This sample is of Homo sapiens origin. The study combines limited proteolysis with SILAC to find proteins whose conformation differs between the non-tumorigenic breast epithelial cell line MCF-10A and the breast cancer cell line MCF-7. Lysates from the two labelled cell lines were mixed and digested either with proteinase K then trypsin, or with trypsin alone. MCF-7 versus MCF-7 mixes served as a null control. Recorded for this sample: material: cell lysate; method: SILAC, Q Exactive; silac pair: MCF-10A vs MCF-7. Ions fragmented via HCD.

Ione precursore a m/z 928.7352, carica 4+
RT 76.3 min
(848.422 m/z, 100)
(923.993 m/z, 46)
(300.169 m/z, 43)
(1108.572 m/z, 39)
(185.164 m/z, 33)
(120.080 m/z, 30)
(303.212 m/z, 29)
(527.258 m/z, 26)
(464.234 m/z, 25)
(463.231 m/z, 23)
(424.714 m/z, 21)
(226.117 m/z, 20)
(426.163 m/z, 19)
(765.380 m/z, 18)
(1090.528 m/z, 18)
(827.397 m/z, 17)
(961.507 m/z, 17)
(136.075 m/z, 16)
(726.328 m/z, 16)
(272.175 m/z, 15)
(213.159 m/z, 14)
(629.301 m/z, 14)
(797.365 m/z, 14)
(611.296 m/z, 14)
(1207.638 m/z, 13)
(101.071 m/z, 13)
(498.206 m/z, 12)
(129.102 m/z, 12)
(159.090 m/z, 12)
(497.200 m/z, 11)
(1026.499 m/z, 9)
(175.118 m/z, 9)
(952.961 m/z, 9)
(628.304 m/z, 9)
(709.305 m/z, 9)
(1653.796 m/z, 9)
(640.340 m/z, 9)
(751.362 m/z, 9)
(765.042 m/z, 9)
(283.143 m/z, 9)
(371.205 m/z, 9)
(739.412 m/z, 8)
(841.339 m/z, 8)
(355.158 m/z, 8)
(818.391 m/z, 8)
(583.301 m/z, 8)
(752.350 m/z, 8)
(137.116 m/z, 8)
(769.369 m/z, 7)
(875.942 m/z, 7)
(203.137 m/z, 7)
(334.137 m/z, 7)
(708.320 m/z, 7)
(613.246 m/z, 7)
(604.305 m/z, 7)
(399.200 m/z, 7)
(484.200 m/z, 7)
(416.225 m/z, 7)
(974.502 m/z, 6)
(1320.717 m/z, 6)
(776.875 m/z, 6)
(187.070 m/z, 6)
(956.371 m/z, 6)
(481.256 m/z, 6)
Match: LVPQEEELDDQKIQVTPPGFQLVFLPFADDKR
How sure: strong, 90%
Other contenders: none
PTMs: none | Formula: C170H263N41O52 | Precursor error: -2.1 ppm | Explained intensity: 53% | Cleavages seen: 11 of 31 | Protein: X-ray repair cross-complementing protein 6 (XRCC6, P12956) | Location: 413-444 | Species: Homo sapiens
Fragment ions: 175.118 is y1, 303.212 is y2, 604.305 is y5, 751.362 is y6, 848.422 is y7, 424.714 is y7++, 961.507 is y8, 481.256 is y8++, 1108.572 is y9, 1207.638 is y10, 1320.717 is y11, 923.993 is y16++, 213.159 is b2, 185.164 is a2, 187.070 is internal AD, 226.117 is internal PQ, 334.137 is internal FAD, 355.158 is internal PQE, 399.200 is internal PPGF, 484.200 is internal PQEE, 527.258 is internal PPGFQ, 613.246 is internal PQEEE, 640.340 is internal PPGFQL, 726.328 is internal PQEEEL, 101.071 is imm. Q, 120.080 is imm. F